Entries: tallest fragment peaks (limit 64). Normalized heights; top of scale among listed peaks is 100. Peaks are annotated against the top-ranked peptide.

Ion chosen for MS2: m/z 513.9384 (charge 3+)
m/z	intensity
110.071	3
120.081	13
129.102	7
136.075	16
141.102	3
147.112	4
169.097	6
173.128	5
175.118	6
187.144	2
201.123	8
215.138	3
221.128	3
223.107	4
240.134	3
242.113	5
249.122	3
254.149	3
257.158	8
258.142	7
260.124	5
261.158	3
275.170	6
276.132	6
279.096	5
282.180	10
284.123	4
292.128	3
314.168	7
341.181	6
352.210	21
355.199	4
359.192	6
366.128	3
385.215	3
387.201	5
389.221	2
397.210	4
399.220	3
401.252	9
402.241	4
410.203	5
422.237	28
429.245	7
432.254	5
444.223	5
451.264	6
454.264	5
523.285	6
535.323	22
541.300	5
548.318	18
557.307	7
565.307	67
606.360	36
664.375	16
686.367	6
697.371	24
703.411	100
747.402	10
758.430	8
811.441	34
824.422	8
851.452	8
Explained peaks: y_1 +K at 147.11, y_2 +Q at 275.17, y_3 +F at 422.24, y_4 +L at 535.32, y_5 +A at 606.36, y_6 +P at 703.41, y_6++ at 352.21, b_2 +VT at 201.12, b_3 +G at 258.14, b_4 +T at 359.19, y_1-H2O at 129.10, y_2-H2O at 257.16, b_3-H2O at 240.13, b_4-H2O at 341.18, b_5-H2O at 454.26, b_6-H2O at 541.30, a_2 at 173.13, internal-PA-CO at 141.10, internal-PA at 169.10, internal-TL-CO at 187.14, internal-TL at 215.14, internal-TGT-H2O at 242.11, internal-TGT at 260.12, internal-LF at 261.16, internal-FQ at 276.13, internal-YD at 279.10, internal-PAL at 282.18, internal-DPA at 284.12, internal-SYD at 366.13, internal-PALF at 429.25, internal-PALFQ at 557.31, imm. F at 120.08, imm. Y at 136.08
Likeliest peptide: VTGTLSYDPALFQK
ID confidence: 99%
PTMs: none; Elemental formula: C71H110N16O22; Monoisotopic mass: 1538.7981 Da; Precursor mass error: -3.0 ppm; Share of listed intensity explained: 56%; Bonds covered: 9 of 13; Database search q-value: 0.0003; Observed mass: 1538.793 Da; Order not shown by the fragments: V1-T2, L5-D8

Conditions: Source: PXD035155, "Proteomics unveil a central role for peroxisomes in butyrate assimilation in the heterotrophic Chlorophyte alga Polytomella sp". Organism of origin: Polytomella sp. SAG 198.80. Sample details: strain: SAG 198.80; material: cells; medium: HBP medium with butyrate (1 gC/L); time: exponential growth phase. enzyme=trypsin. Instrument = Q Exactive HF.